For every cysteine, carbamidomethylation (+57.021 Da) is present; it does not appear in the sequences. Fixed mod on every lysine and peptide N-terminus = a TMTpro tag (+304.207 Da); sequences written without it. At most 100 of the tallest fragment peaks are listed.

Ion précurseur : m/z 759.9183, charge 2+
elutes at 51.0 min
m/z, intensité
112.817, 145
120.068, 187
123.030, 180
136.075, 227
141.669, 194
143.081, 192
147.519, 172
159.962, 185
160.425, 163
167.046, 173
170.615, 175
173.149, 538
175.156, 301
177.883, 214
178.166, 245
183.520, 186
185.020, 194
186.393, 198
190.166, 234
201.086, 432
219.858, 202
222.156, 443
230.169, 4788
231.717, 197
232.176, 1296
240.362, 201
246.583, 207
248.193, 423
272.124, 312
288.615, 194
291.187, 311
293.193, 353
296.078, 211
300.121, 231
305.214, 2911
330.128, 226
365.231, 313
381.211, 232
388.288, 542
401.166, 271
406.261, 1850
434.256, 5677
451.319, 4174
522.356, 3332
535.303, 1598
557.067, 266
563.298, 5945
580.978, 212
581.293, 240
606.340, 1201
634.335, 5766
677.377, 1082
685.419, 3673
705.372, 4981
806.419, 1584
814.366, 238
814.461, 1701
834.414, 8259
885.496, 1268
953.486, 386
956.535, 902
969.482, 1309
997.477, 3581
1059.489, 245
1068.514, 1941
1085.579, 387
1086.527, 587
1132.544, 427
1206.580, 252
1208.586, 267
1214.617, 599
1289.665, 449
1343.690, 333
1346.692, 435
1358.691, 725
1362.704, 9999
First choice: EEAAEYAK (prob. 0.99)
Formula: C55[13C]14H109N11[15N]4O22
Error: -0.1 ppm
Explained intensity: 68%
Bond coverage: 7 of 7
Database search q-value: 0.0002
Source protein: Small ribosomal subunit protein eS6 (Rps6, P62754)
Residues: 204-211
Neutral mass: 1517.822 Da
Stretches of unproven order: none
Marked peaks: 136.08 -> Y immonium, 143.08 -> internal AA, 201.09 -> internal EA, 272.12 -> internal EAA, 305.21 -> tag ion, 401.17 -> internal EAAE, 406.26 -> a1, 434.26 -> b1, 451.32 -> y1, 522.36 -> y2, 535.30 -> a2, 563.30 -> b2, 606.34 -> a3, 634.34 -> b3, 677.38 -> a4, 685.42 -> y3, 705.37 -> b4, 806.42 -> a5, 814.46 -> y4, 834.41 -> b5, 885.50 -> y5, 956.54 -> y6, 969.48 -> a6, 997.48 -> b6, 1068.51 -> b7, 1085.58 -> y7

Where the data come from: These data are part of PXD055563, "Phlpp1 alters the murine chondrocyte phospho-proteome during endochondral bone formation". Sample from Mus musculus. Sample conditions: material: chondrocytes; extract: total protein (unenriched); fraction: 03. Proteolysis: trypsin. Instrument | Orbitrap Fusion Lumos.